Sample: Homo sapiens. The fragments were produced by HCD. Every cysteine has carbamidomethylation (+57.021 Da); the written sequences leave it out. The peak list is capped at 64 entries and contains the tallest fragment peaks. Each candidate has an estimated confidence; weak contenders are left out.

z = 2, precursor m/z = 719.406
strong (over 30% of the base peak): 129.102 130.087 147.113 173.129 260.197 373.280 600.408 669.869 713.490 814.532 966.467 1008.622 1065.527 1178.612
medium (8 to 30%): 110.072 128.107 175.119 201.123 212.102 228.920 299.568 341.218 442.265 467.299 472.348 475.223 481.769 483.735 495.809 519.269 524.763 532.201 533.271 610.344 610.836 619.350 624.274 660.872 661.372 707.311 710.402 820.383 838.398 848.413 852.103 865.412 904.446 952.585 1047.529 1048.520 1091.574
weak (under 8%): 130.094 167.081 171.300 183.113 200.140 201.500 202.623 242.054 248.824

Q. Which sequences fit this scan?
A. VTNDGHTIQVILK (prob. 99%)

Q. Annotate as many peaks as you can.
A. immonium H (110.072); y1-H2O (129.102); y1-NH3 (130.087); y1 (147.113); a2 (173.129); b2-H2O (183.113); b2 (201.123); y2 (260.197); int. IQV (341.218); y3 (373.280); int. TIQV (442.265); y8-H2O(2+) (467.299); y4 (472.348); b9-NH3(2+) (475.223); b9(2+) (483.735); y9-H2O(2+) (495.809); b10-NH3(2+) (524.763); b10(2+) (533.271); y5 (600.408); y11-H2O(2+) (610.344); y11-NH3(2+) (610.836); y11(2+) (619.350); b6 (624.274); y12-H2O(2+) (660.872); y12-H2O(2+) 13C (661.372); y12(2+) (669.869); b7-H2O (707.311); precursor-H2O(2+) (710.402); y6 (713.490); y7 (814.532); b8-H2O (820.383); b8 (838.398); b9 (966.467); y9 (1008.622); b10-H2O (1047.529); b10 (1065.527); b11 (1178.612)

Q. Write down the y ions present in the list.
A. y1, y2, y3, y4, y5, y6, y7, y9, y11 and y12.